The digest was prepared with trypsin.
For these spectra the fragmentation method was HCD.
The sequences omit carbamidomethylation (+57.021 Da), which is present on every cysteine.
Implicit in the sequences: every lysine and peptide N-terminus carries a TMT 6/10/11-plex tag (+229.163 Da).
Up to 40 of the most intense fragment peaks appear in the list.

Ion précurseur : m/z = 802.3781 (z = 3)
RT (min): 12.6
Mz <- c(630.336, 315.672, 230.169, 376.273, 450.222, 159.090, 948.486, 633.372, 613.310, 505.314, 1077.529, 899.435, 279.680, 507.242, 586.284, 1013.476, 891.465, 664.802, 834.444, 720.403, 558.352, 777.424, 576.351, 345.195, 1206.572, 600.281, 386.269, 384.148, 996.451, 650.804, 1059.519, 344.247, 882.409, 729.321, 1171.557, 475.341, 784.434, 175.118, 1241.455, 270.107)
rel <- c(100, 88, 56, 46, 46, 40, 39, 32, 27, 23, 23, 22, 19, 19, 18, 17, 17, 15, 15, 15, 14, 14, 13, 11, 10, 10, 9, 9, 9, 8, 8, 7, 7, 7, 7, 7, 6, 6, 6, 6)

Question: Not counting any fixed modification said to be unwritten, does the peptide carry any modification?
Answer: No, none.

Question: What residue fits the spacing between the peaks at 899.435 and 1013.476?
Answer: Observed 114.041, residue mass 114.043, matched to asparagine (N).

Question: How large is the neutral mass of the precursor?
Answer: With 1.00728 as the proton mass, (m/z − 1.00728) × 3 = 2404.112 Da.

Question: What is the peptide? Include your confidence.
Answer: REDPGDNWEEGGGGSGAEK
ID confidence: near certain, 99%

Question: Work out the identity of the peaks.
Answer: 376.273 (y1); 505.314 (y2); 576.351 (y3); 633.372 (y4); 720.403 (y5); 777.424 (y6); 834.444 (y7); 891.465 (y8); 948.486 (y9); 1077.529 (y10); 1206.572 (y11); 386.269 (b1); 630.336 (b3); 315.672 (b3++); 899.435 (b6); 450.222 (b6++); 1013.476 (b7); 507.242 (b7++); 600.281 (b8++); 664.802 (b9++); 729.321 (b10++); 1059.519 (y10-H2O); 613.310 (b3-NH3); 882.409 (b6-NH3); 996.451 (b7-NH3); 270.107 (int(DPG)); 384.148 (int(PGDN)); 159.090 (Imm-W); 230.169 (cleaved tag)

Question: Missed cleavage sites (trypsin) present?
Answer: Number missed: 1, directly after R1.

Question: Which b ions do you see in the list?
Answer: b1, b3, b6, b7, b8, b9 and b10.

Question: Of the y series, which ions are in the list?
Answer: y1, y2, y3, y4, y5, y6, y7, y8, y9, y10 and y11.

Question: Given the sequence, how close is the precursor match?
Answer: Against the calculated m/z of 802.3838, the error is -7.2 ppm.